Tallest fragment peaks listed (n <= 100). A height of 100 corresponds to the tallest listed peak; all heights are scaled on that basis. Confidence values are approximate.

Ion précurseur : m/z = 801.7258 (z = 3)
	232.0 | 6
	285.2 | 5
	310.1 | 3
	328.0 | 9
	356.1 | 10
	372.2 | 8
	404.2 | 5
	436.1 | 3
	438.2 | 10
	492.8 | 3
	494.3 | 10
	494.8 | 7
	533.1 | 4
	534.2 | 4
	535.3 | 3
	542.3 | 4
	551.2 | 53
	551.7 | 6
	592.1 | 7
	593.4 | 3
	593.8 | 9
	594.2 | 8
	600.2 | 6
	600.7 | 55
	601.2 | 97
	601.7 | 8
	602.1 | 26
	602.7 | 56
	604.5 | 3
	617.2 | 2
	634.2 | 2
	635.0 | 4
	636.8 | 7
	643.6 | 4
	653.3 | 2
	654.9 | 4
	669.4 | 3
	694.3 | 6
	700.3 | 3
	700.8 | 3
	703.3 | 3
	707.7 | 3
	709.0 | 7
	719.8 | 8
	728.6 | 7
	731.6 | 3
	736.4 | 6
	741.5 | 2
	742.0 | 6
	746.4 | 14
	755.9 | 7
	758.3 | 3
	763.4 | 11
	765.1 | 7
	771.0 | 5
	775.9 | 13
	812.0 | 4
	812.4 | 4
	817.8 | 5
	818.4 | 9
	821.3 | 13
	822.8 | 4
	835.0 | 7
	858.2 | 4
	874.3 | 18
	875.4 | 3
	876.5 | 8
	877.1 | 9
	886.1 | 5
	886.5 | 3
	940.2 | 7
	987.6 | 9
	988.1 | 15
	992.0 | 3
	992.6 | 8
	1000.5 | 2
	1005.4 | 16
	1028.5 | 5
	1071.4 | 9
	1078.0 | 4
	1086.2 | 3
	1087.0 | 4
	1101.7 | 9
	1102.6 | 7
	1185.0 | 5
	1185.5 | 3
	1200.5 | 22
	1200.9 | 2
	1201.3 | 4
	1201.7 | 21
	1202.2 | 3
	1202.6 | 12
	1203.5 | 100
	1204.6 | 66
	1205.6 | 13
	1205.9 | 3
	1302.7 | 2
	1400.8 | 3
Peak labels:
232.0: y2 +GR
404.2: y4 +GD
533.1: y5 +E
634.2: y6 +T
763.4: y7 +E
1005.4: y9 +EI
1203.5: y11 +PT
602.7: y11^2
1302.7: y12 +V
709.0: y13^2 +N
746.4: b3 +[+304.2071]-DYY
874.3: b5 +AG
987.6: b6 +L
1101.7: b7 +N
551.2: b7^2
1200.5: b8 +V
601.2: b8^2
821.3: b12^2
494.3: y9-H2O^2 or b6^2
875.4: b5 iso1
1102.6: b7 iso1
1204.6: y11 iso1
Possible sequences:
  [+304.2071]-DYYAGLNVPTEIETEGDGR	0.99
Modified residues: a TMTpro tag on the N-terminus
Molecular formula: C98[13C]7H160N24[15N]2O38
Protein: Aminopeptidase Y (Arg, Lys, Leu preference) (KY5_6276c, A0A291QII5)
Species: Streptomyces formicae
Order not fixed by the main ion series: D1-Y3, A4-G5, P9-T10, E11-I12, G16-D17, G18-R19

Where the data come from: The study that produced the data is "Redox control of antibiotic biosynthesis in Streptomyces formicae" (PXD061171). The biological source of the sample is Streptomyces formicae. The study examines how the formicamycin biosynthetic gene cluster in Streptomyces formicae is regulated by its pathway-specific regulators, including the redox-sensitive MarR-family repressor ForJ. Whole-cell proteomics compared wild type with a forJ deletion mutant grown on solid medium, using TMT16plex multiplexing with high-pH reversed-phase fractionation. Recorded for this sample: material: whole-cell biomass; medium: SFM agar; time: 5 days growth. The peptides come from proteins digested with trypsin. Instrument: Orbitrap Eclipse; fragmentation: CID. Fragment tolerance: 0.5 m/z.